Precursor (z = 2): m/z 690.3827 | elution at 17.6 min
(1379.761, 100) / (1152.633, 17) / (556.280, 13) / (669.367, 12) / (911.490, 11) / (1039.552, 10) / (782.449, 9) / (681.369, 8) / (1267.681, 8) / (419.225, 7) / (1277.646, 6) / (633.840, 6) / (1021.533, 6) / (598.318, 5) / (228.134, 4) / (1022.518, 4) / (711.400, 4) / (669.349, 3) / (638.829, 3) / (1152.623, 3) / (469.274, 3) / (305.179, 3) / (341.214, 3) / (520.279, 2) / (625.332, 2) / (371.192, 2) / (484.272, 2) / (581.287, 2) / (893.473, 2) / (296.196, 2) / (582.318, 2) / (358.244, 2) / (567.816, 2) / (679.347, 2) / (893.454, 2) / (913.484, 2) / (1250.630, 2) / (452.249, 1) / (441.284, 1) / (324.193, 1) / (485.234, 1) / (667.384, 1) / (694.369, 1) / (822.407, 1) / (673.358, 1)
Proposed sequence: LNIQEIIHNSAK (99%)
Chemical formula: C60H102N18O19; Theoretical neutral mass: 1378.7569 Da; Mass error: -4.4 ppm; Backbone bonds with an ion: 9 of 11; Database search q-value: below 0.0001; From protein: Glutamine amidotransferase class-II (Amuc_0458, B2UNI4); Taxon: Akkermansia muciniphila; Measured neutral mass: 1378.751 Da; Residues whose order the peaks leave open: S10-K12
Identified fragments: {"y3": 305.179, "y4": 419.225, "y5": 556.280, "y6": 669.367, "y7": 782.449, "y8": 911.490, "y9": 1039.552, "y9++": 520.279, "y10": 1152.633, "y11++": 633.840, "b2": 228.134, "b3": 341.214, "b4": 469.274, "b5": 598.318, "b6": 711.400, "y8-H2O": 893.473, "y9-H2O": 1021.533, "y9-NH3": 1022.518, "y10-H2O++": 567.816, "y11-NH3++": 625.332, "b3-NH3": 324.193, "b4-NH3": 452.249, "b5-NH3": 581.287, "b6-NH3": 694.369, "a4": 441.284, "precursor-H2O++": 681.369, "precursor": 1379.761, "int IQE": 371.192, "int IQEI": 484.272, "int NIQE": 485.234}

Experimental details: This one is from Akkermansia muciniphila ATCC BAA-835. Conditions of this sample: strain: ATCC BAA-835; treatment: monoculture; medium: BHI base medium; material: cell pellet; time: 24 h. The proteins were cleaved with trypsin. Instrument | timsTOF Pro.